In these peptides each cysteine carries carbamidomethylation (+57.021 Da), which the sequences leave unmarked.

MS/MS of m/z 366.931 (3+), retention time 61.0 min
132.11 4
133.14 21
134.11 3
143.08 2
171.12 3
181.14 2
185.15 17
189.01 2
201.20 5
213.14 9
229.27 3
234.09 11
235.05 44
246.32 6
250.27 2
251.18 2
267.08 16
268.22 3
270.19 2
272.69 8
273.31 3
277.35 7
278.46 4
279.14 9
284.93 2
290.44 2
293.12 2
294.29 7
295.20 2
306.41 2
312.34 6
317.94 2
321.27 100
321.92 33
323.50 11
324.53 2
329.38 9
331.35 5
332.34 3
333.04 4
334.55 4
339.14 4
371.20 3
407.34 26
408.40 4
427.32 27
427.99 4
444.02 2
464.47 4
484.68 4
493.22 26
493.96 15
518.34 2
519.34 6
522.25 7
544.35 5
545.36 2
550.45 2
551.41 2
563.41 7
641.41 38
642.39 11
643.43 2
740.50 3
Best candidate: LK[Label:2H(4)]IVPHLLR[Label:13C(6)]
Conf.: 0.99
Mods: a SILAC label on K2 and a heavy SILAC label on R9 | Calculated mass: 1097.7682 Da | Explained intensity: 46% | Source protein: Proteasome adapter and scaffold protein ECM29 (ECPAS, Q5VYK3) | Taxon: Homo sapiens | Neutral mass: 1097.771 Da
Fragment ions:
132.11 4 ?
133.14 21 ?
134.11 3 ?
143.08 2 ?
171.12 3 ?
181.14 2 y1
185.15 17 ?
189.01 2 ?
201.20 5 ?
213.14 9 ?
229.27 3 ?
234.09 11 ?
235.05 44 ?
246.32 6 b2
250.27 2 ?
251.18 2 ?
267.08 16 ?
268.22 3 ?
270.19 2 ?
272.69 8 ?
273.31 3 ?
277.35 7 ?
278.46 4 ?
279.14 9 ?
284.93 2 ?
290.44 2 ?
293.12 2 ?
294.29 7 y2
295.20 2 ?
306.41 2 ?
312.34 6 ?
317.94 2 ?
321.27 100 y5^2
321.92 33 ?
323.50 11 ?
324.53 2 ?
329.38 9 y8^3
331.35 5 a3
332.34 3 ?
333.04 4 ?
334.55 4 ?
339.14 4 ?
371.20 3 ?
407.34 26 y3
408.40 4 y3+i
427.32 27 y7^2
427.99 4 ?
444.02 2 ?
464.47 4 ?
484.68 4 ?
493.22 26 y8^2
493.96 15 ?
518.34 2 ?
519.34 6 ?
522.25 7 ?
544.35 5 y4
545.36 2 y4+i
550.45 2 ?
551.41 2 ?
563.41 7 ?
641.41 38 y5
642.39 11 y5+i
643.43 2 ?
740.50 3 y6

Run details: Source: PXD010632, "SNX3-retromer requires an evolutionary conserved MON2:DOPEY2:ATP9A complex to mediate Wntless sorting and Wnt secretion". Material from Homo sapiens was analysed. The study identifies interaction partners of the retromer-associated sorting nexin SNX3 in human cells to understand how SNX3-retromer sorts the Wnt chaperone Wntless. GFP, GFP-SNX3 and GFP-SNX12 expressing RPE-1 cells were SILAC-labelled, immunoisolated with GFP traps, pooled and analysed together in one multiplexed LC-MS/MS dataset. Proteins were subjected to digestion with trypsin. Acquired on LTQ Orbitrap Velos with CID. Fragment masses are of low resolution, good to about 0.5 m/z.